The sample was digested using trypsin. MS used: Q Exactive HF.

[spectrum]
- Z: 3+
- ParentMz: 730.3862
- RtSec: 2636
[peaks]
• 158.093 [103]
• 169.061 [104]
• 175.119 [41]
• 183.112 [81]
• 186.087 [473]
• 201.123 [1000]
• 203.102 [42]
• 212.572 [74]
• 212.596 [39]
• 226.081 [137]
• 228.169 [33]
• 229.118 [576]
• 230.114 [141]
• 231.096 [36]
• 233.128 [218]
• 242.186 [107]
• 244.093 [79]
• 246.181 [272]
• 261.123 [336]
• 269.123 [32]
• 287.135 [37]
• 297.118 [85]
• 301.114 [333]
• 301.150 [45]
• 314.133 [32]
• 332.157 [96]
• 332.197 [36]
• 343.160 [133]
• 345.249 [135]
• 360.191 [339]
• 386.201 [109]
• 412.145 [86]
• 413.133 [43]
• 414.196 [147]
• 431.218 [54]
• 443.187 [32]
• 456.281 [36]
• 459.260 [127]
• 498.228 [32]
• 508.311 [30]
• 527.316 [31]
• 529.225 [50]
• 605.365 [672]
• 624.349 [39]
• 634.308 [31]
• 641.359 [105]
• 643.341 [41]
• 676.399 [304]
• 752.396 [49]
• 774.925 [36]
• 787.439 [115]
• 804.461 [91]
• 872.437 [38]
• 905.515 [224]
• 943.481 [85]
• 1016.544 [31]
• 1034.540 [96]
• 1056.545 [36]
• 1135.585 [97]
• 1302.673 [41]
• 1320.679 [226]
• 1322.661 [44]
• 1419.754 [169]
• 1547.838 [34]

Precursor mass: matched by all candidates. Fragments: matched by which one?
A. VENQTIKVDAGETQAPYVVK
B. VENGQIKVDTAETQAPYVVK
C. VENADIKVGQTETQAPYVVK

Result: C, VENADIKVGQTETQAPYVVK. For the b and y ions, the match counts are 10 for A, 11 for B and 16 for C.

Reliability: 0.99
What each peak is: a2 201.123, y5 605.365, b2 229.118, int(NA) 186.087, int(PYV) 360.191, int(PY) 261.123, int(NAD) 301.114, y6 676.399, y2 246.181, y12 1320.679, y8 905.515, int(PY-CO) 233.128, y13 1419.754, b4 414.196, int(QT) 230.114, int(EN-H2O) 226.081, y3 345.249, b3 343.160, int(PYVV) 459.260, y7-NH3 787.439, a4 386.201, int(IK) 242.186, int(NA-CO) 158.093, y10 1135.585, int(APY) 332.157, y9 1034.540, y7 804.461, int(EN) 244.093, b5 529.225, b7-H2O 752.396, int(TQA) 301.150, int(TE-CO) 203.102, y12-H2O 1302.673, int(GQT) 287.135, int(TE) 231.096, int(DIKV) 456.281, y14 1547.838, y2-H2O 228.169, int(GQT-H2O) 269.123, b12-NH3^2 634.308, y9-H2O 1016.544, y4 508.311